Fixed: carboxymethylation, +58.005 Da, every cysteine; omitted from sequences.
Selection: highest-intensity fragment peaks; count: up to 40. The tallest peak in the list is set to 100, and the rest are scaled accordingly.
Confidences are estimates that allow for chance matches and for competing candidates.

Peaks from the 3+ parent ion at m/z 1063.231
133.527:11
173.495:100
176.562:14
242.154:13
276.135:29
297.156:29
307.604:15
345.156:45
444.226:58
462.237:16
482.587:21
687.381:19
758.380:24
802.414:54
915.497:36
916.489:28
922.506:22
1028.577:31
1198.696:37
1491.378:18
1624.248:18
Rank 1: FQSVPAQPGQTSPLLQYFGILLDQGQLNK
Est. probability: 0.90
Modifications: none
Molecular formula: C146H227N37O43
Explained intensity: 59%
Cleavages seen: 8 of 28
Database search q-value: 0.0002
Protein: Clathrin heavy chain 1 (CLTC, Q00610)
Species: Homo sapiens
Fragment ions: b(4)-18 (444.226), y(7) (802.414), b(3)-18 (345.156), y(11) (1198.696), y(8) (915.497), y(9) (1028.577), b(2) (276.135), internal-PAQ (297.156), b(7) (758.380), y(6) (687.381), b(4) (462.237)

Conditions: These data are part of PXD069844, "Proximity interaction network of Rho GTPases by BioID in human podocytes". Source organism: Homo sapiens. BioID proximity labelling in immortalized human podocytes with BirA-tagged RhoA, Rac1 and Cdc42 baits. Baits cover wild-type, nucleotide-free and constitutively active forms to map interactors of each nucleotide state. Digestion was done with trypsin. Instrument: Orbitrap Fusion.